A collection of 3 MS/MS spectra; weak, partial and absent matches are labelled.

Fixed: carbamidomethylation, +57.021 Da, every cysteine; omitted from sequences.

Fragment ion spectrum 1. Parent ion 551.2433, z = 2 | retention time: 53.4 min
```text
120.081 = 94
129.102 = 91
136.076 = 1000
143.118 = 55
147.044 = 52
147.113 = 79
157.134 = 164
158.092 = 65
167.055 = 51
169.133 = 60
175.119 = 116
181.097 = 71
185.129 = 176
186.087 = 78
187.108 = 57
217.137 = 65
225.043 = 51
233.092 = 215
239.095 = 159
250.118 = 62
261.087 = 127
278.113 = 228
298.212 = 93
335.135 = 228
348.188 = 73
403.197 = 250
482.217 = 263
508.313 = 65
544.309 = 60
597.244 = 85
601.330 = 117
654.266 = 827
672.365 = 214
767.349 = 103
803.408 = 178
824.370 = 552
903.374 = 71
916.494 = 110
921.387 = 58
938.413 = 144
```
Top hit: YNGLGDCFR
Reliability: confident
Also possible: none in contention
Fragment annotation: Imm-F (120.081) | Imm-Y (136.076) | y1-NH3 (158.092) | y1 (175.119) | a2 (250.118) | b2-NH3 (261.087) | b2 (278.113) | b3 (335.135) | y3 (482.217) | y4 (597.244) | y5 (654.266) | y6 (767.349) | y7 (824.370) | y8-NH3 (921.387) | y8 (938.413)
Likely interfering peptide: AILMAGPVGSGK, 2+, precursor 550.81. Ions: y1 (147.113) | b2 (185.129) | b3 (298.212) | y4 (348.188) | y6 (544.309) | y7 (601.330) | y8 (672.365) | y9 (803.408) | y10 (916.494)

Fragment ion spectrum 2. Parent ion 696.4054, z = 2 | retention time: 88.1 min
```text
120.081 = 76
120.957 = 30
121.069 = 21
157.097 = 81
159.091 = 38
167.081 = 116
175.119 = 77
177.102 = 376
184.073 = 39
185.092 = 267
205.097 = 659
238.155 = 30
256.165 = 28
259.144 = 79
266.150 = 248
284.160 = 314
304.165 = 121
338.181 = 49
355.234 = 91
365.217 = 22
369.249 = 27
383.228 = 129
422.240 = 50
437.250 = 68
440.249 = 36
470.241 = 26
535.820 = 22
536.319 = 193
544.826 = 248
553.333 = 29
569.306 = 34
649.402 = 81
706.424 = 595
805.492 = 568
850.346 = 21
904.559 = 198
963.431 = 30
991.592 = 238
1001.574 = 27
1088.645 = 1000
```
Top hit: GFVPSVVGIVVYR
Reliability: confident
Also possible: none in contention
Fragment annotation: Imm-F (120.081) | internal VG (157.097) | internal PS-H2O (167.081) | y1 (175.119) | a2 (177.102) | internal PS (185.092) | b2 (205.097) | internal VVG (256.165) | internal VPS-H2O (266.150) | internal VPS (284.160) | b3 (304.165) | y2 (338.181) | internal VVGI (369.249) | internal VPSV (383.228) | y3 (437.250) | internal PSVVG (440.249) | b5-H2O (470.241) | y10-H2O++ (535.820) | y4 (536.319) | y10++ (544.826) | internal PSVVGI (553.333) | b6-H2O (569.306) | y5 (649.402) | y6 (706.424) | y7 (805.492) | y8 (904.559) | y9 (991.592) | y10 (1088.645)

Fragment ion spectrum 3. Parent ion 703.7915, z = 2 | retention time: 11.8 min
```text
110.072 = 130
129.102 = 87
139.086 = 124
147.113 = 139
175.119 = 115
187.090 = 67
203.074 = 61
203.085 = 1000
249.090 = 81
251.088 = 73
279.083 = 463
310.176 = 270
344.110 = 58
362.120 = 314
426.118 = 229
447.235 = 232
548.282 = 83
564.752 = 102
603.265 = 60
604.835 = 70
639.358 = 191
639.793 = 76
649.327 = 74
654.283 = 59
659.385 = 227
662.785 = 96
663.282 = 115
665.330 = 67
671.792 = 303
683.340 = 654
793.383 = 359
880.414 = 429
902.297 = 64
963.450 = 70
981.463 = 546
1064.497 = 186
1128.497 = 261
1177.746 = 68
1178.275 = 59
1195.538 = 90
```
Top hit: M[Oxidation]MM[Oxidation]TSGSTTHYK
Reliability: possible
Also possible: MM[Oxidation]M[Oxidation]TSGSTTHYK (possible)
Too few site-determining ions to place the modification firmly.
Fragment annotation under the best match: Imm-H (110.072) | y1-H2O (129.102) | y1 (147.113) | internal M[Oxidation]T (249.090) | a2 (251.088) | b2 (279.083) | y2 (310.176) | b3-CH4SO (362.120) | b3 (426.118) | y3 (447.235) | y4 (548.282) | y10++ (564.752) | y5 (649.327) | precursor-CH4SO++ (671.792) | y7 (793.383) | y8 (880.414) | y9-H2O (963.450) | y9 (981.463) | y10-CH4SO (1064.497) | y10 (1128.497) | y11-CH4SO (1195.538)

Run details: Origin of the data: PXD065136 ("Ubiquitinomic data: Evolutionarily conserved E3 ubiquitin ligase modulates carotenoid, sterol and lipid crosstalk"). Organism(s): Phaffia rhodozyma. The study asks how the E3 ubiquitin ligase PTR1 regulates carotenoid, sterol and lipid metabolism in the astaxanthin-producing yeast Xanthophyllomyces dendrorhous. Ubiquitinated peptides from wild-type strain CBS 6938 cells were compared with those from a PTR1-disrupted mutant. Conditions of this sample: strain: CBS 6938; genotype: wild type; material: cells; time: 12 h culture; extract: K-ε-GG ubiquitin remnant peptide enrichment. The digestion used trypsin. Fragmentation was carried out by HCD, with Q Exactive HF-X as the instrument.